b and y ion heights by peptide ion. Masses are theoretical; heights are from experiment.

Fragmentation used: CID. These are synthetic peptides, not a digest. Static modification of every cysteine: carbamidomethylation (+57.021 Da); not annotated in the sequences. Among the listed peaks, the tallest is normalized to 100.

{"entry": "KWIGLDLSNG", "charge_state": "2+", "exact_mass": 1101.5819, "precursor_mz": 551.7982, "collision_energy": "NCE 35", "moz": [190.082, 277.114, 315.182, 390.198, 413.745, 428.266, 457.261, 485.287, 505.225, 514.282, 598.371, 618.309, 675.331, 713.398, 788.415, 826.482, 913.514, 974.494], "relInt": [6, 11, 6, 7, 3, 27, 5, 6, 86, 18, 100, 4, 23, 19, 12, 33, 27, 1], "ann": ["y2", "y3", "b2", "y4", "b7²⁺", "b3", "b8²⁺", "b4", "y5", "b9²⁺", "b5", "y6", "y7", "b6", "y8", "b7", "b8", "y9"]}

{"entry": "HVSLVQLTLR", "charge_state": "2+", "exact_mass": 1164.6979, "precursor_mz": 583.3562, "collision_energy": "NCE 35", "moz": [237.135, 288.203, 324.167, 389.251, 421.777, 437.251, 502.335, 514.827, 536.319, 630.393, 664.378, 729.462, 777.462, 842.546, 878.509, 929.578, 1028.646], "relInt": [33, 2, 2, 3, 3, 2, 4, 1, 5, 10, 2, 11, 2, 9, 1, 100, 11], "ann": ["b2", "y2", "b3", "y3", "y7²⁺", "b4", "y4", "y9²⁺", "b5", "y5", "b6", "y6", "b7", "y7", "b8", "y8", "y9"]}

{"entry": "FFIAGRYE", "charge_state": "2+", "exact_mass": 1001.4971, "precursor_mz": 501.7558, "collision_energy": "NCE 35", "moz": [295.144, 311.124, 354.687, 408.228, 428.222, 467.225, 479.265, 524.246, 595.283, 692.388, 708.367, 855.451], "relInt": [70, 3, 9, 31, 3, 2, 24, 50, 75, 3, 100, 5], "ann": ["b2", "y2", "y6²⁺", "b3", "y7²⁺", "y3", "b4", "y4", "y5", "b6", "y6", "b7"]}

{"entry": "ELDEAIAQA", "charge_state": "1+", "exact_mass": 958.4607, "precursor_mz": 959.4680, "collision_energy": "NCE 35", "moz": [358.161, 402.235, 473.272, 487.203, 558.241, 602.314, 671.325, 717.341, 742.362, 870.420], "relInt": [2, 2, 2, 2, 13, 2, 60, 3, 59, 100], "ann": ["b3", "y4", "y5", "b4", "b5", "y6", "b6", "y7", "b7", "b8"]}

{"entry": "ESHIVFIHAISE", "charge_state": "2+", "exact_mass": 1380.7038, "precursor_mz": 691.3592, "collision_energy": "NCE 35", "moz": [217.082, 235.092, 348.177, 354.141, 419.214, 467.225, 482.256, 514.792, 517.775, 556.273, 566.293, 574.317, 583.322, 617.833, 626.838, 669.357, 713.362, 816.425, 826.446, 915.493, 963.505, 1028.578, 1034.542, 1147.626, 1165.636, 1234.658], "relInt": [1, 14, 3, 13, 4, 19, 24, 2, 100, 22, 20, 46, 50, 34, 20, 18, 9, 35, 21, 45, 12, 13, 15, 22, 1, 2], "ann": ["b2", "y2", "y3", "b3", "y4", "b4", "b8²⁺", "y9²⁺", "b9²⁺", "y5", "b5", "b10²⁺", "y10²⁺", "b11²⁺", "y11²⁺", "y6", "b6", "y7", "b7", "y8", "b8", "y9", "b9", "b10", "y10", "b11"]}

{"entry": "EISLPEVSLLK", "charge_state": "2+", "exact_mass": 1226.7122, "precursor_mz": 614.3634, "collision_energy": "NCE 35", "moz": [243.134, 260.197, 330.166, 393.242, 443.250, 449.784, 460.313, 559.381, 688.424, 785.477, 898.561, 985.593], "relInt": [3, 1, 2, 6, 4, 1, 6, 2, 1, 100, 3, 17], "ann": ["b2", "y2", "b3", "y7²⁺", "b4", "y8²⁺", "y4", "y5", "y6", "y7", "y8", "y9"]}

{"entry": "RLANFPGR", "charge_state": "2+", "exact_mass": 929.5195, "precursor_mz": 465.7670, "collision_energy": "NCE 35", "moz": [175.119, 228.140, 232.140, 270.192, 301.674, 329.193, 331.174, 341.230, 455.272, 476.262, 590.305, 602.341, 661.342, 756.415, 774.426], "relInt": [29, 9, 3, 7, 1, 24, 2, 12, 26, 10, 16, 100, 43, 56, 74], "ann": ["y1", "b4²⁺", "y2", "b2", "b5²⁺", "y3", "y6²⁺", "b3", "b4", "y4", "y5", "b5", "y6", "b7", "y7"]}

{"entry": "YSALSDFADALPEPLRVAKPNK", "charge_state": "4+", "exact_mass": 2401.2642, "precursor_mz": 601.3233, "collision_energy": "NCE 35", "moz": [251.103, 261.156, 322.140, 341.554, 358.208, 406.759, 416.919, 435.224, 454.614, 478.293, 486.303, 511.827, 516.635, 522.256, 540.314, 557.341, 576.348, 589.337, 624.875, 627.679, 637.283, 656.690, 681.417, 682.362, 694.385, 714.713, 716.935, 718.064, 747.074, 752.727, 774.449, 784.351, 809.967, 812.510, 855.388, 873.938, 883.502, 941.015, 970.415, 984.531, 1023.039, 1041.452, 1154.536], "relInt": [3, 1, 1, 1, 1, 2, 11, 3, 4, 3, 3, 5, 6, 2, 4, 7, 6, 11, 100, 4, 3, 19, 10, 3, 13, 5, 10, 56, 12, 3, 12, 5, 5, 1, 1, 1, 1, 1, 3, 2, 3, 15, 1], "ann": ["b2", "y2", "b3", "y9³⁺", "y3", "y7²⁺", "y11³⁺", "b4", "y12³⁺", "y13³⁺", "y4", "y9²⁺", "y14³⁺", "b5", "y15³⁺", "y5", "y10²⁺", "y16³⁺", "y11²⁺", "y17³⁺", "b6", "y18³⁺", "y12²⁺", "b19³⁺", "y19³⁺", "b20³⁺", "y13²⁺", "y20³⁺", "y21³⁺", "b21³⁺", "y14²⁺", "b7", "y15²⁺", "y7", "b8", "b16²⁺", "y16²⁺", "y17²⁺", "b9", "y18²⁺", "b19²⁺", "b10", "b11"]}

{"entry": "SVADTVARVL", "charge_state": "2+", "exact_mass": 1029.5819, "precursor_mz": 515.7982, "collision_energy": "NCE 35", "moz": [187.108, 258.145, 373.172, 387.271, 422.748, 458.309, 472.282, 474.219, 557.377, 573.288, 644.325, 658.425, 773.452, 844.489], "relInt": [30, 8, 8, 21, 4, 52, 3, 13, 23, 17, 10, 15, 23, 100], "ann": ["b2", "b3", "b4", "y3", "y8²⁺", "y4", "y9²⁺", "b5", "y5", "b6", "b7", "y6", "y7", "y8"]}

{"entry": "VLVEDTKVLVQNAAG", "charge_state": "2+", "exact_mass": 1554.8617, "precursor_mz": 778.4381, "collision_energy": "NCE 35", "moz": [312.228, 332.156, 393.224, 441.271, 442.758, 460.215, 556.298, 558.306, 559.283, 612.864, 622.828, 657.345, 669.885, 672.367, 705.404, 728.904, 740.922, 785.440, 884.509, 899.531, 997.593, 1000.579, 1096.661, 1115.605, 1224.720, 1244.648, 1338.763, 1343.717], "relInt": [2, 5, 2, 2, 5, 23, 10, 2, 25, 4, 1, 9, 16, 14, 100, 5, 58, 6, 18, 3, 58, 4, 59, 2, 19, 3, 2, 1], "ann": ["b3", "y4", "b7²⁺", "b4", "b8²⁺", "y5", "b5", "y11²⁺", "y6", "b11²⁺", "y12²⁺", "b6", "b12²⁺", "y7", "b13²⁺", "y14²⁺", "b14²⁺", "b7", "b8", "y9", "b9", "y10", "b10", "y11", "b11", "y12", "b12", "y13"]}

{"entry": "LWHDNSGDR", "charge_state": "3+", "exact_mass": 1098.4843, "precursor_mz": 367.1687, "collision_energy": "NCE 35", "moz": [175.119, 217.603, 274.625, 276.632, 290.146, 300.171, 332.138, 333.653, 347.167, 377.169, 400.668, 405.680, 434.199, 437.230, 463.194, 493.707, 548.242, 552.257, 663.269, 666.299], "relInt": [12, 5, 4, 12, 6, 4, 4, 9, 33, 2, 19, 1, 15, 10, 9, 100, 5, 5, 2, 2], "ann": ["y1", "y4²⁺", "y5²⁺", "b4²⁺", "y2", "b2", "y6²⁺", "b5²⁺", "y3", "b6²⁺", "y7²⁺", "b7²⁺", "y4", "b3", "b8²⁺", "y8²⁺", "y5", "b4", "y6", "b5"]}